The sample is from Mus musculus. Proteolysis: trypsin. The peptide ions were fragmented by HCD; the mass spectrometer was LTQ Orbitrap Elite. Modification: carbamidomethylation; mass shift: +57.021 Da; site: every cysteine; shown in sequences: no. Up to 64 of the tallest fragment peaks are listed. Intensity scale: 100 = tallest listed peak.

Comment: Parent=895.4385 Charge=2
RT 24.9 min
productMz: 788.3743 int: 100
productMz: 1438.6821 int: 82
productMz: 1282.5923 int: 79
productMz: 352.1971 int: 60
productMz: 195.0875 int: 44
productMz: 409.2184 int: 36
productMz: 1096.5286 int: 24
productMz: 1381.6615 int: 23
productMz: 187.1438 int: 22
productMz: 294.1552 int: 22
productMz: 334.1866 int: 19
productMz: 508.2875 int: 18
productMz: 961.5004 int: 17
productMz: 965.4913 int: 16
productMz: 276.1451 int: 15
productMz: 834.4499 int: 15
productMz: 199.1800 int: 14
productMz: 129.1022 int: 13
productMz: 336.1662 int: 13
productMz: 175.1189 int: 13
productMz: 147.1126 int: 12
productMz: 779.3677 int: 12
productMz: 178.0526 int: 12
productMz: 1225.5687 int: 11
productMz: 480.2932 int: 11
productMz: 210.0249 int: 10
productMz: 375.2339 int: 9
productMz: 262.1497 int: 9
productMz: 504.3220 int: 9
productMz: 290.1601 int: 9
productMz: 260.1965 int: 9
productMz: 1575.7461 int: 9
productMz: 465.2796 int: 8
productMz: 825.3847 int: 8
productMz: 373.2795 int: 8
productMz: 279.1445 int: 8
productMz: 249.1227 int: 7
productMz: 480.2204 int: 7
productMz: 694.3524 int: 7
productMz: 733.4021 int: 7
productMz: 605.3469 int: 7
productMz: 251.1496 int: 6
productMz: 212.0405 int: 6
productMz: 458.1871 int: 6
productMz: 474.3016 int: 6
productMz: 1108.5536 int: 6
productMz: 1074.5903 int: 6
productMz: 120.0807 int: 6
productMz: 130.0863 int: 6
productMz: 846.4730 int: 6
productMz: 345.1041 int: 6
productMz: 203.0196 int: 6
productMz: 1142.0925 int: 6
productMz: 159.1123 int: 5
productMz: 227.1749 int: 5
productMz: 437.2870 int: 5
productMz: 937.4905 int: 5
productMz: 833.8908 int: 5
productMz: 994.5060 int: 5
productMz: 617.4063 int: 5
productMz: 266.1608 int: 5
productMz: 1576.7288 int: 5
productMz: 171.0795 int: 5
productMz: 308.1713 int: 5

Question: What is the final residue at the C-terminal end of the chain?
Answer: Arginine (R)

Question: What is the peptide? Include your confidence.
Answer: TIHGVGEMMTQMVLSR, probability 0.99

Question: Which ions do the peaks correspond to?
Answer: 175.1189 = y1 | 187.1438 = a2 | 195.0875 = int(HG) | 251.1496 = int(IH) | 262.1497 = y2 | 294.1552 = int(HGV) | 308.1713 = int(IHG) | 334.1866 = b3-H2O | 352.1971 = b3 | 375.2339 = y3 | 409.2184 = b4 | 474.3016 = y4 | 480.2932 = a5 | 508.2875 = b5 | 605.3469 = y5 | 694.3524 = b7 | 733.4021 = y6 | 779.3677 = y14-H2O²⁺ | 788.3743 = y14²⁺ | 825.3847 = b8 | 834.4499 = y7 | 965.4913 = y8 | 1096.5286 = y9 | 1225.5687 = y10 | 1282.5923 = y11 | 1381.6615 = y12 | 1438.6821 = y13 | 1575.7461 = y14

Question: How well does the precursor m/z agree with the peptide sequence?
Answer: Since the calculated m/z is 895.4415, the error works out to -3.4 ppm.

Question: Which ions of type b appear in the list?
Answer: b3, b4, b5, b7 and b8.

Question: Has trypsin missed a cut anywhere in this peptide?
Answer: Missed cleavages: none.

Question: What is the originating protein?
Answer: Inositol 1,4,5-trisphosphate-gated calcium channel ITPR2 (Itpr2, Q9Z329), residues 920 to 935.